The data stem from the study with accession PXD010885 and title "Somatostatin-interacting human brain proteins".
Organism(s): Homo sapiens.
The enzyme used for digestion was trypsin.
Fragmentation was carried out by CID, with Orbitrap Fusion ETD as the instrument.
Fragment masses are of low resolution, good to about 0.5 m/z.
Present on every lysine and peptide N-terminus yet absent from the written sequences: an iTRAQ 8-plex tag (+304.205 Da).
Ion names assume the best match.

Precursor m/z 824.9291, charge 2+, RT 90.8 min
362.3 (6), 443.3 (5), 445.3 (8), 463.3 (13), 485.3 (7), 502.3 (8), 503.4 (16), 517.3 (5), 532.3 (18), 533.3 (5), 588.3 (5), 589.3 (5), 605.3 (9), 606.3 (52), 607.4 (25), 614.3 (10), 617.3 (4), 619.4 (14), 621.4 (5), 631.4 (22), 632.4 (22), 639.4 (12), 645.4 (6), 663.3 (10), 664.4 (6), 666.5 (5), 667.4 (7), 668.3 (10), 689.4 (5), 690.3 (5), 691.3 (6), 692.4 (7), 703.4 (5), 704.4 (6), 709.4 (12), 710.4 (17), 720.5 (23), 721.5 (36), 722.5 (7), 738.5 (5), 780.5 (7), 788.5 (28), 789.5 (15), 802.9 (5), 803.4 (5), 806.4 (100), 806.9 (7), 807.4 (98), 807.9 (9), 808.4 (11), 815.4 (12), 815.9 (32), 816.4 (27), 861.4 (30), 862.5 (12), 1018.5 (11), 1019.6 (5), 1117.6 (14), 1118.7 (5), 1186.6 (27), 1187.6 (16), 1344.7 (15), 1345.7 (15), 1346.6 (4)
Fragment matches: 362.3 (b1), 445.3 (b2-H2O), 463.3 (b2), 532.3 (y4 or a3), 614.3 (y5-NH3), 631.4 (y5), 645.4 (a4), 788.5 (b5), 789.5 (b5 iso1), 815.9 (precursor-H2O++), 861.4 (y7), 862.5 (y7 iso1), 1018.5 (b7), 1019.6 (b7 iso1), 1117.6 (b8), 1118.7 (b8 iso1), 1186.6 (y10), 1187.6 (y10 iso1), 1345.7 (b10), 1346.6 (b10 iso1)
Best candidate: GTPLDTEVPMER
Probability correct: 0.99
Elemental formula: C63[13C]7H117N18[15N]O24S
Theoretical neutral mass: 1647.8445 Da
Intensity explained: 31%
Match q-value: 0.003
Source protein: Pyruvate carboxylase, mitochondrial (PC, P11498)
Precursor neutral mass: 1647.844 Da